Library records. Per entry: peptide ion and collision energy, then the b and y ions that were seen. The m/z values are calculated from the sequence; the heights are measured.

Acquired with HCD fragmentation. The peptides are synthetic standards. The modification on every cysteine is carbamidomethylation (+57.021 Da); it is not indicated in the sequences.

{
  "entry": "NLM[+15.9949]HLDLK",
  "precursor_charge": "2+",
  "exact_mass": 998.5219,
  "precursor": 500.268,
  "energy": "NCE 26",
  "mz": [147.113, 228.134, 260.197, 375.170, 375.224, 386.705, 443.247, 488.308, 512.229, 625.367, 740.340, 772.402, 853.424, 885.486],
  "int": [19, 14, 100, 7, 9, 10, 18, 8, 6, 21, 78, 38, 12, 2],
  "assignment": ["y1", "b2", "y2", "b3", "y3", "y6²⁺", "y7²⁺", "y4", "b4", "y5", "b6", "y6", "b7", "y7"]
}

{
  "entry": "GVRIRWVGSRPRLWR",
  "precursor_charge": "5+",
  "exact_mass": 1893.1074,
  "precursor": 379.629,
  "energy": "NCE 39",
  "mz": [157.097, 175.119, 243.150, 291.695, 313.198, 315.695, 324.195, 343.202, 361.198, 364.222, 376.225, 384.735, 426.282, 434.269, 438.251, 442.272, 462.780, 474.282, 485.788, 506.296, 514.299, 563.833, 582.383],
  "int": [8, 100, 2, 28, 19, 5, 2, 9, 30, 41, 12, 9, 3, 7, 3, 2, 6, 20, 6, 30, 15, 6, 2],
  "assignment": ["b2", "y1", "y5³⁺", "b5²⁺", "b3", "y4²⁺", "y7³⁺", "y8³⁺", "y2", "y5²⁺", "y9³⁺", "b6²⁺", "b4", "b7²⁺", "y10³⁺", "y6²⁺", "b8²⁺", "y3", "y7²⁺", "b9²⁺", "y8²⁺", "y9²⁺", "b5"]
}

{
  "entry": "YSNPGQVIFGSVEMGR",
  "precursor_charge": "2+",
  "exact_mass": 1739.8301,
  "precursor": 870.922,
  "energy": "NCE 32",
  "mz": [175.119, 232.140, 251.103, 363.181, 365.146, 462.198, 492.223, 519.220, 591.292, 647.278, 678.324, 688.853, 735.345, 745.875, 746.347, 859.431, 882.414, 995.498, 1094.566, 1222.625, 1279.646, 1376.699, 1378.664],
  "int": [7, 6, 5, 14, 4, 3, 9, 2, 6, 5, 10, 23, 56, 1, 6, 2, 99, 100, 59, 16, 19, 37, 2],
  "assignment": ["y1", "y2", "b2", "y3", "b3", "b4", "y4", "b5", "y5", "b6", "y6", "y13²⁺", "y7", "y14²⁺", "b7", "b8", "y8", "y9", "y10", "y11", "y12", "y13", "b13"]
}

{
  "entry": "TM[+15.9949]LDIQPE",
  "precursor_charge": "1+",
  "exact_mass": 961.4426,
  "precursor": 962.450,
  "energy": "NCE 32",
  "mz": [148.060, 245.113, 249.090, 362.174, 477.201, 590.285, 718.344],
  "int": [6, 20, 72, 27, 100, 32, 19],
  "assignment": ["y1", "y2", "b2", "b3", "b4", "b5", "b6"]
}

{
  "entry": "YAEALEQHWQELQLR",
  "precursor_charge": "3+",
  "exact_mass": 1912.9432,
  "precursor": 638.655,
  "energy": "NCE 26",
  "mz": [175.119, 235.108, 288.203, 364.150, 416.262, 435.187, 529.346, 548.271, 555.296, 619.325, 658.388, 683.847, 693.310, 740.389, 775.907, 786.447, 840.429, 875.947, 972.526, 1109.585, 1237.644],
  "int": [4, 45, 3, 14, 4, 7, 5, 1, 8, 9, 7, 19, 1, 37, 54, 8, 100, 47, 10, 6, 2],
  "assignment": ["y1", "b2", "y2", "b3", "y3", "b4", "y4", "b5", "y8²⁺", "y9²⁺", "y5", "y10²⁺", "b11²⁺", "y11²⁺", "y12²⁺", "y6", "y13²⁺", "y14²⁺", "y7", "y8", "y9"]
}

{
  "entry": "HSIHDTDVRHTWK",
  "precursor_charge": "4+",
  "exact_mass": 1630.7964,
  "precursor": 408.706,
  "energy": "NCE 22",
  "mz": [147.113, 225.098, 238.124, 295.638, 338.182, 346.162, 400.195, 403.675, 413.738, 433.878, 471.251, 475.241, 495.904, 498.920, 521.775, 579.289, 650.313],
  "int": [4, 3, 10, 10, 3, 4, 3, 89, 100, 1, 3, 1, 5, 4, 7, 15, 3],
  "assignment": ["y1", "b2", "b4²⁺", "b5²⁺", "b3", "b6²⁺", "b10³⁺", "b7²⁺", "y6²⁺", "b11³⁺", "y7²⁺", "b4", "b12³⁺", "y12³⁺", "y8²⁺", "y9²⁺", "b11²⁺"]
}

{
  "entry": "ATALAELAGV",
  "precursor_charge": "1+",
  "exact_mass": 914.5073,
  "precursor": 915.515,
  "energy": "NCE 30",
  "mz": [175.108, 244.129, 246.145, 357.213, 428.250, 557.293, 670.377, 798.436],
  "int": [9, 18, 11, 52, 56, 100, 40, 14],
  "assignment": ["y2", "b3", "y3", "b4", "b5", "b6", "b7", "b9"]
}

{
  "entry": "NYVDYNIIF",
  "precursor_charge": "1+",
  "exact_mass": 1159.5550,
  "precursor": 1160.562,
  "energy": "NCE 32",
  "mz": [278.114, 279.170, 377.182, 492.209, 655.272, 769.315, 882.399],
  "int": [100, 5, 46, 43, 11, 10, 17],
  "assignment": ["b2", "y2", "b3", "b4", "b5", "b6", "b7"]
}